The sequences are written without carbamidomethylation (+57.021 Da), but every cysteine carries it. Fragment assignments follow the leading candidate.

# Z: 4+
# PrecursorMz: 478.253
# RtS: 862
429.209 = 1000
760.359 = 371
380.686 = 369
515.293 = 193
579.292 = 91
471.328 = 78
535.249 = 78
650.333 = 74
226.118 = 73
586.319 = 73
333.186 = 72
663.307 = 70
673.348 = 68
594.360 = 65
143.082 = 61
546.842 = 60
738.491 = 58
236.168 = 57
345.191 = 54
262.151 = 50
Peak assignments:
143.08 → internal AA
380.69 → y7 2+
429.21 → y8 2+
760.36 → y7
Possible sequences:
#1 IKAAQYVAAHPGEVCPAK - 0.60
Measured neutral mass: 1908.983 Da

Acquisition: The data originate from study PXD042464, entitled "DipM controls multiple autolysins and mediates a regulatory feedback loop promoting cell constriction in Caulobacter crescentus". The sample originates from Caulobacter vibrioides. Formaldehyde-crosslinked cells grown in M2G with xylose were lysed (French press, Triton X-100), anti-FLAG magnetic bead pull-down, on-bead trypsin digestion, C18 cleanup, LC-MS/MS on Q Exactive Plus. Experimental condition: strain: NA1000 derivative; material: cells; extract: anti-FLAG co-immunoprecipitation after formaldehyde crosslinking. Proteins were cut into peptides with trypsin. Instrument: Q Exactive Plus (fragmentation by HCD).